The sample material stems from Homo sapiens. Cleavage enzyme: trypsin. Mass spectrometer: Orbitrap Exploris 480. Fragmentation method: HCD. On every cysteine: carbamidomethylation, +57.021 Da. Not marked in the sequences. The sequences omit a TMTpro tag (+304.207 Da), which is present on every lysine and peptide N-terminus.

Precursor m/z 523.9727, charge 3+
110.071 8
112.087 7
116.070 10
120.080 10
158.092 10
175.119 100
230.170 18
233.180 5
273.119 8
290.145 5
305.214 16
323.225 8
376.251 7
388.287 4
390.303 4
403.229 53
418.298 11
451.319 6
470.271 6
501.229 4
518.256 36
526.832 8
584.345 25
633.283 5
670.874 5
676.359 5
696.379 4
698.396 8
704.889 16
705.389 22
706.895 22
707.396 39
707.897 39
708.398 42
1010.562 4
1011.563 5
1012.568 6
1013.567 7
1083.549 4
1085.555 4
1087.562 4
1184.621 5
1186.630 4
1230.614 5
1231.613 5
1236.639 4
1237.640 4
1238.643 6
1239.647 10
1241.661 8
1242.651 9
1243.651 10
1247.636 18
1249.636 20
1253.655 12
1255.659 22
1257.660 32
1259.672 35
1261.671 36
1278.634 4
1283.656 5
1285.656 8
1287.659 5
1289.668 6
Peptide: LSKDDIDR (high, 99%)
Modified residues: only the fixed ones | Chemical formula: C55[13C]14H118N14[15N]4O22 | Calculated monoisotopic mass: 1568.9019 Da | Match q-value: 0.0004 | Species: Homo sapiens
Fragment annotation: imm R-17 112.087; y_1-17 158.092; y_1 175.119; y_2-17 273.119; y_2 290.145; intact tag 305.214; a_1 390.303; y_3 403.229; b_1 418.298; y_4-17 501.229; y_4 518.256; b_4(2+) 526.832; b_5(2+) 584.345; y_5 633.283; b_7(2+) 698.396